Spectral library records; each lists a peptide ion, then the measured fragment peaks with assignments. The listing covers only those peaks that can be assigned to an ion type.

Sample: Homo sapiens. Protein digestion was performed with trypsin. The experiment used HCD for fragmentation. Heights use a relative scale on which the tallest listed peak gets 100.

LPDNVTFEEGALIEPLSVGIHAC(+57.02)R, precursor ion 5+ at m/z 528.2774
mz=102.056 int=37 <immonium E>
mz=120.082 int=61 <immonium F>
mz=175.120 int=10 <y1>
mz=183.150 int=37 <a2>
mz=199.181 int=10 <internal LI-CO>
mz=211.145 int=20 <b2>
mz=227.176 int=8 <internal LI>
mz=249.124 int=5 <internal TF>
mz=272.127 int=9 <y4++>
mz=277.118 int=8 <internal FE>
mz=327.131 int=10 <internal PDN>
mz=335.152 int=5 <y2>
mz=357.179 int=9 <y6++>
mz=370.537 int=53 <y10+++>
mz=406.190 int=7 <y3>
mz=406.715 int=19 <y7++>
mz=426.201 int=9 <internal PDNV>
mz=440.214 int=5 <b4>
mz=441.225 int=7 <y8-H2O++>
mz=450.229 int=44 <y8++>
mz=506.772 int=9 <y9++>
mz=539.284 int=18 <b5>
mz=543.247 int=30 <y4>
mz=555.301 int=100 <y10++>
mz=610.815 int=30 <y11-H2O++>
mz=619.823 int=7 <y11++>
mz=622.323 int=7 <b6-H2O>
mz=656.328 int=7 <y5>
mz=676.365 int=7 <y12++>
mz=713.354 int=49 <y6>
mz=770.375 int=6 <b7-NH3>
mz=787.406 int=7 <b7>
mz=812.419 int=10 <y7>
mz=899.457 int=36 <y8>
mz=1173.531 int=7 <b11>
Match probability: 99%

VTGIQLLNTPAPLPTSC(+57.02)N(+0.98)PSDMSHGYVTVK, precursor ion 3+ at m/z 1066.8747
mz=101.072 int=11 <immonium Q>
mz=129.104 int=9 <y1-H2O>
mz=130.087 int=6 <y1-NH3>
mz=136.077 int=12 <immonium Y>
mz=147.114 int=19 <y1>
mz=173.129 int=15 <a2>
mz=183.113 int=11 <b2-H2O>
mz=201.125 int=26 <b2>
mz=215.140 int=5 <y4-NH3++>
mz=240.135 int=31 <b3-H2O>
mz=246.182 int=5 <y2>
mz=258.146 int=14 <b3>
mz=272.162 int=13 <internal TGI>
mz=299.173 int=25 <internal GIQ>
mz=341.220 int=5 <internal LLN>
mz=343.236 int=29 <a4>
mz=347.231 int=22 <y3>
mz=355.235 int=12 <internal IQL>
mz=371.230 int=18 <b4>
mz=379.236 int=17 <internal PAPL>
mz=400.223 int=19 <internal TGIQ>
mz=412.258 int=13 <internal GIQL>
mz=446.302 int=10 <y4>
mz=482.263 int=11 <b5-NH3>
mz=499.290 int=17 <b5>
mz=561.200 int=6 <internal PTSC(+57.02)N(+0.98)>
mz=584.379 int=11 <a6>
mz=594.362 int=14 <b6-H2O>
mz=595.353 int=7 <b6-NH3>
mz=612.376 int=22 <b6>
mz=660.821 int=16 <y12++>
mz=666.381 int=20 <y6>
mz=697.459 int=5 <a7>
mz=708.441 int=5 <b7-NH3>
mz=725.463 int=26 <b7>
mz=803.446 int=6 <y7>
mz=839.501 int=6 <b8>
mz=890.471 int=10 <y8>
mz=923.526 int=12 <b9-NH3>
mz=940.558 int=9 <b9>
mz=940.918 int=42 <y17++>
mz=941.414 int=65 <y17++ M+1>
mz=1021.516 int=6 <y9>
mz=1022.519 int=6 <y9 M+1>
mz=1045.989 int=36 <y19++>
mz=1046.487 int=68 <y19++ M+1>
mz=1081.484 int=6 <y20++>
mz=1081.995 int=11 <y20++ M+1>
mz=1130.033 int=62 <y21++>
mz=1130.534 int=100 <y21++ M+1>
mz=1180.546 int=6 <y22++>
mz=1181.042 int=17 <y22++ M+1>
mz=1223.573 int=6 <y11>
mz=1229.067 int=6 <y23-NH3++>
mz=1237.571 int=11 <y23++>
mz=1294.106 int=5 <y24++>
mz=1320.625 int=30 <y12>
mz=1350.640 int=6 <y25++>
mz=1880.804 int=16 <y17>
Match probability: 99%

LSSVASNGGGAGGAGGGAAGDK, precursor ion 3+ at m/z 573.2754
mz=115.051 int=6 <internal GG>
mz=129.066 int=15 <internal GA>
mz=129.103 int=10 <y1-H2O>
mz=130.087 int=5 <y1-NH3>
mz=143.082 int=1 <internal AA>
mz=147.113 int=8 <y1>
mz=159.113 int=6 <internal SV-CO>
mz=172.072 int=6 <internal NG>
mz=173.129 int=14 <a2>
mz=183.113 int=6 <b2-H2O>
mz=186.088 int=14 <internal GGA>
mz=187.108 int=5 <internal SV>
mz=201.124 int=15 <b2>
mz=202.083 int=1 <internal SN>
mz=240.135 int=2 <internal SVA-H2O>
mz=243.110 int=10 <internal GGGA>
mz=256.129 int=4 <internal SSV-H2O>
mz=257.125 int=2 <internal AGGA>
mz=258.146 int=1 <internal SVA>
mz=262.140 int=6 <y2>
mz=270.146 int=16 <b3-H2O>
mz=274.140 int=3 <internal SSV>
mz=288.155 int=2 <b3>
mz=316.126 int=1 <internal SNGG>
mz=319.162 int=19 <y3>
mz=343.171 int=1 <y9-H2O++>
mz=345.177 int=6 <internal SSVA>
mz=359.230 int=3 <a4>
mz=369.215 int=6 <b4-H2O>
mz=387.224 int=3 <b4>
mz=390.199 int=20 <y4>
mz=430.265 int=1 <a5>
mz=440.248 int=4 <b5-H2O>
mz=458.261 int=3 <b5>
mz=461.234 int=7 <y5>
mz=518.258 int=16 <y6>
mz=575.280 int=28 <y7>
mz=614.285 int=3 <y8-H2O>
mz=632.301 int=100 <y8>
mz=703.338 int=18 <y9>
mz=760.359 int=22 <y10>
mz=812.393 int=5 <b10-H2O>
mz=813.381 int=6 <b10-NH3>
mz=817.381 int=46 <y11>
mz=830.406 int=8 <b10>
mz=884.417 int=1 <b11-NH3>
mz=888.421 int=3 <y12>
mz=945.437 int=6 <y13>
mz=997.466 int=3 <b13-H2O>
mz=998.462 int=3 <b13-NH3>
mz=1002.458 int=4 <y14>
mz=1015.486 int=3 <b13>
mz=1059.481 int=4 <y15>
Match probability: 99%

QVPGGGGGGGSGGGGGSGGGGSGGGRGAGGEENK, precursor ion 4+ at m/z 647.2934
mz=115.051 int=3 <internal GG>
mz=127.051 int=5 <internal GS-H2O>
mz=129.103 int=20 <y1-H2O>
mz=130.087 int=3 <y1-NH3>
mz=145.061 int=7 <internal GS>
mz=147.113 int=11 <y1>
mz=172.072 int=4 <internal GGG>
mz=184.073 int=8 <internal GGS-H2O>
mz=200.140 int=57 <a2>
mz=202.083 int=5 <internal GGS>
mz=210.125 int=10 <b2-H2O>
mz=211.110 int=7 <b2-NH3>
mz=228.136 int=37 <b2>
mz=229.095 int=8 <internal GGGG>
mz=259.105 int=9 <internal GGGS>
mz=261.157 int=15 <y2>
mz=390.202 int=3 <y3>
mz=544.760 int=14 <y12++>
mz=573.588 int=4 <y22+++>
mz=588.275 int=11 <y13++>
mz=610.293 int=3 <b8>
mz=616.788 int=9 <y14++>
mz=636.288 int=7 <y15-H2O++>
mz=642.787 int=3 <precursor-H2O++++>
mz=645.297 int=23 <y15++>
mz=667.317 int=3 <b9>
mz=673.809 int=41 <y16++>
mz=693.313 int=3 <y17-H2O++>
mz=702.319 int=100 <y17++>
mz=745.838 int=29 <y18++>
mz=765.337 int=3 <y19-H2O++>
mz=774.347 int=31 <y19++>
mz=787.010 int=48 <y32+++>
mz=793.360 int=3 <b11-H2O>
mz=802.856 int=25 <y20++>
mz=831.373 int=21 <y21++>
mz=851.364 int=4 <b12-NH3>
mz=859.875 int=21 <y22++>
mz=888.396 int=14 <y23++>
Match probability: 99%

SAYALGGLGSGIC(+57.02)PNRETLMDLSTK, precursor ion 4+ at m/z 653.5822
mz=102.056 int=7 <immonium E>
mz=129.103 int=25 <y1-H2O>
mz=130.087 int=12 <y1-NH3>
mz=131.082 int=54 <a2>
mz=133.044 int=24 <immonium C(cam)>
mz=136.077 int=100 <immonium Y>
mz=141.067 int=7 <b2-H2O>
mz=143.119 int=29 <internal LG-CO>
mz=147.114 int=27 <y1>
mz=157.134 int=20 <internal AL-CO>
mz=159.077 int=36 <b2>
mz=171.114 int=19 <internal LG>
mz=173.129 int=5 <internal LS-CO>
mz=185.130 int=10 <internal AL>
mz=201.124 int=9 <internal LS>
mz=207.114 int=22 <internal AY-CO>
mz=228.135 int=11 <internal LGG>
mz=229.120 int=6 <internal DL>
mz=230.151 int=5 <y2-H2O>
mz=235.109 int=22 <internal AY>
mz=240.136 int=8 <internal LGS-H2O>
mz=248.162 int=20 <y2>
mz=258.146 int=7 <internal LGS>
mz=299.173 int=9 <internal ALGG>
mz=322.141 int=27 <b3>
mz=335.194 int=25 <y3>
mz=375.169 int=12 <b4-H2O>
mz=393.178 int=24 <b4>
mz=448.279 int=32 <y4>
mz=506.264 int=12 <b5>
mz=522.253 int=11 <y13+++>
mz=563.303 int=14 <y5>
mz=592.311 int=6 <a7>
mz=620.307 int=19 <b7>
mz=694.352 int=20 <y6>
mz=702.865 int=93 <y12++>
mz=773.876 int=10 <y13-H2O++>
mz=774.370 int=12 <y13-NH3++>
mz=782.881 int=94 <y13++>
mz=839.422 int=19 <y14++>
mz=867.934 int=35 <y15++>
mz=911.449 int=26 <y16++>
mz=916.460 int=7 <b11-H2O>
mz=930.956 int=17 <y17-H2O++>
mz=939.961 int=66 <y17++>
mz=1044.518 int=10 <y20-H2O++>
mz=1053.517 int=16 <y20++>
Match probability: 99%